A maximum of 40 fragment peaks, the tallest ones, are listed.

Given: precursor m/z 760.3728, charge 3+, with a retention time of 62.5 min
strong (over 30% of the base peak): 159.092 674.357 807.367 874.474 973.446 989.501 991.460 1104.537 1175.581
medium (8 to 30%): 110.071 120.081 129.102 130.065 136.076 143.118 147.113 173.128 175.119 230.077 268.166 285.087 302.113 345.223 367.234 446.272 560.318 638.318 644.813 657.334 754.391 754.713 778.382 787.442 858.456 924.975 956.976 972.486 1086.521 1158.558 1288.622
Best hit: KFWETDPSIWDSINNTGLR
Posterior probability: 0.99
Modifications: none
Formula: C103H151N27O32
Monoisotopic mass: 2278.1018 Da
Precursor error: -2.3 ppm
Share of listed intensity explained: 71%
Bonds covered: 11 of 18
Neutral mass: 2278.097 Da
Fragment assignments: y1 at 175.119, y3 at 345.223, y4 at 446.272, y5 at 560.318, y6 at 674.357, y7 at 787.442, y8 at 874.474, y9 at 989.501, y10 at 1175.581, b6 at 807.367, b8 at 991.460, b9 at 1104.537, y6-NH3 at 657.334, y10-NH3 at 1158.558, b8-H2O at 973.446, b9-H2O at 1086.521, int. WD at 302.113, imm F at 120.081, imm W at 159.092

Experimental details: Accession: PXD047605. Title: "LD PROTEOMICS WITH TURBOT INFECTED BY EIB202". This one is from Scophthalmus maximus. Sample details: material: liver lipid droplets; time: 48 hours post-injection; treatment: PBS injection (control). The protein sample was treated with trypsin for digestion. The fragmentation method was HCD, and the measurements were made on Q Exactive HF.